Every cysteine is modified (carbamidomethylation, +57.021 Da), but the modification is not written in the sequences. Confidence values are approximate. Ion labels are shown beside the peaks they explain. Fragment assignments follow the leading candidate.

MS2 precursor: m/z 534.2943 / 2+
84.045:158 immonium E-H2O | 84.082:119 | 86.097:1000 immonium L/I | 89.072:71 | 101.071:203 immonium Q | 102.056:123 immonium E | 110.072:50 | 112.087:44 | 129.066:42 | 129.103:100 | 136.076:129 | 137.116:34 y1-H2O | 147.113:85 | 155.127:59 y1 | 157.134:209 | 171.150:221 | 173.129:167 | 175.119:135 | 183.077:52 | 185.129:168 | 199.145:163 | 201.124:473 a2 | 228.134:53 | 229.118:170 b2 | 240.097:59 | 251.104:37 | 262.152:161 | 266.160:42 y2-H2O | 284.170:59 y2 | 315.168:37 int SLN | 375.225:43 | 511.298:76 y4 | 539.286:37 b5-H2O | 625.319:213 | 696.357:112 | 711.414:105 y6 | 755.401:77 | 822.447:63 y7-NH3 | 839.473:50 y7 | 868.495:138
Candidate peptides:
* VEQSLNLEK[Label:13C(6)15N(2)] (0.99)
Formula: C39[13C]6H78N10[15N]2O17

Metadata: Digestion of the proteins employed trypsin. MS instrument: Q Exactive Plus. Multiply charged fragments may be listed at their singly charged m/z, since the data were charge-deconvoluted.